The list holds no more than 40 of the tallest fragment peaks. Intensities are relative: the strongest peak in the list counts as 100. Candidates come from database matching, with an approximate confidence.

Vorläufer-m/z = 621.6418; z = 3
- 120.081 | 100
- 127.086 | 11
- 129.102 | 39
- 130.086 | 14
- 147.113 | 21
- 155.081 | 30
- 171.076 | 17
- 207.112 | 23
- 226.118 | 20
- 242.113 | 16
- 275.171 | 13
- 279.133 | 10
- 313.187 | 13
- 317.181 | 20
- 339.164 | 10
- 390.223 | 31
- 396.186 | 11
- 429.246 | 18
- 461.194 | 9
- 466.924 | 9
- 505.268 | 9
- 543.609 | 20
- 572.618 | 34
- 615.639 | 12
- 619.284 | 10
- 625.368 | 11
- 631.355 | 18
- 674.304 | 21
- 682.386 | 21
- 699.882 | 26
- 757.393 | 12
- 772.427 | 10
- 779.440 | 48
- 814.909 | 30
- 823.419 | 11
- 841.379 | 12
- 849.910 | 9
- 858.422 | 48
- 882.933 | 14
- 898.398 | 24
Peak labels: immonium F (120.08); y16++ (858.42); y1-H2O (129.10); y16+++ (572.62); y15++ (814.91); y13++ (699.88); a2 (207.11); y1 (147.11); b12++ (674.30); y15+++ (543.61); y12++ (631.36); y1-NH3 (130.09); internal-AQI (313.19); y3 (275.17); precursor-H2O+++ (615.64); y14++ (757.39); y8 (772.43); b7++ (461.19); b16-H2O++ (849.91); y14+++ (505.27)
Proposed sequence: FSDDHYRVAGAQIQGAK [0.99]
Calculated monoisotopic mass: 1861.9071 Da
Explained intensity: 58%
Neutral mass: 1861.904 Da
Stretches of unproven order: Y6-R7, V8-A9, G10-Q12, I13-Q14, G15-A16

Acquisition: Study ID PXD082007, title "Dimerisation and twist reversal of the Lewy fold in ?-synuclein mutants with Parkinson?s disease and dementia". The sample under study is from Homo sapiens. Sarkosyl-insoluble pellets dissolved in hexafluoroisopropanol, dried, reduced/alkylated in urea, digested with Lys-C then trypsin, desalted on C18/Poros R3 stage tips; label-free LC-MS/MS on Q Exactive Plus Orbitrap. The protease used was trypsin. Method used for fragmentation: HCD.